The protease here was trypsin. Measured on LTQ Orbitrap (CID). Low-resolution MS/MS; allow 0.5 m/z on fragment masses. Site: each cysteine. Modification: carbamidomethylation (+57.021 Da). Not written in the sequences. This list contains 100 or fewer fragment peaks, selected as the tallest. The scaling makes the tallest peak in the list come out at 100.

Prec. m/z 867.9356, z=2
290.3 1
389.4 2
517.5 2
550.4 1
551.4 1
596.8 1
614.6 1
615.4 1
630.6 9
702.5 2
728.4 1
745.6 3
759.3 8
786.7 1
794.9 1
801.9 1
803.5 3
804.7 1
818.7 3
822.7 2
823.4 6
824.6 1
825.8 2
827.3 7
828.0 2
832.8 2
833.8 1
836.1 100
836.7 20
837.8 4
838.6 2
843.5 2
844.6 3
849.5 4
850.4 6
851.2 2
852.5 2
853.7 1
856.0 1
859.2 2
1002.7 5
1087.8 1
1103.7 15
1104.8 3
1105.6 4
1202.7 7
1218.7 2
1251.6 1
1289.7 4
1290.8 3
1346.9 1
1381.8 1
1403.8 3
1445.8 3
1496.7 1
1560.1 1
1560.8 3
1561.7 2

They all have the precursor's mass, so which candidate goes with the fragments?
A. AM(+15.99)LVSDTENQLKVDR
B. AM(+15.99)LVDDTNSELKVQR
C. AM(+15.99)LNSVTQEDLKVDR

Answer: C
Matched b and y ions per candidate: 14 for A, 6 for B and 18 for C.

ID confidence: 99%
Ion assignments: y4 at 517.5, y5 at 630.6, y6 at 745.6, y13 2+ at 759.3, b8-NH3 at 844.6, y8 at 1002.7, y9 at 1103.7, y9 isotope at 1104.8, b10 at 1105.6, y10 at 1202.7, b11 at 1218.7, y11 at 1289.7, y11 isotope at 1290.8, y12 at 1403.8, b13 at 1445.8, b14 at 1560.8, b14 isotope at 1561.7